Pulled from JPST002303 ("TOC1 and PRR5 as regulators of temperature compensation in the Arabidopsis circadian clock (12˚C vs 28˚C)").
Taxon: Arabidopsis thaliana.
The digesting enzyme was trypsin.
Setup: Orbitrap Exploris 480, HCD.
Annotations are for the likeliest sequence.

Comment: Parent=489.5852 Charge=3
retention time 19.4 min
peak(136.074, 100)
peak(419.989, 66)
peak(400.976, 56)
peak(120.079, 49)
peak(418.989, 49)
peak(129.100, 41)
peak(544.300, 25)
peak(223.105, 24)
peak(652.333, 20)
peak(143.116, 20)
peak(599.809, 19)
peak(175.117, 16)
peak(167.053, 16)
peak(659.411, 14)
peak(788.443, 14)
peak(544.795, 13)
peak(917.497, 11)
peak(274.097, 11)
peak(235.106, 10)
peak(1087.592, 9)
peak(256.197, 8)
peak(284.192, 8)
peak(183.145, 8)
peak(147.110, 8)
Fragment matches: [(136.074, "Imm-Y"), (175.117, "y1"), (223.105, "a2"), (274.097, "int SEG"), (544.300, "y9(2+)"), (599.809, "y10-H2O(2+)"), (652.333, "y11(2+)"), (659.411, "y5"), (788.443, "y6"), (917.497, "y7"), (1087.592, "y9")]
Top hit: YSEGLEEDKKIR 0.90
PTMs: none; Theoretical neutral mass: 1465.7413 Da; Matched intensity: 43%; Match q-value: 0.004; From protein: Small ribosomal subunit protein uS3c (rps3, P56798); Species: Arabidopsis thaliana; Order not fixed by the main ion series: S2-E3, G4-L5, D8-I11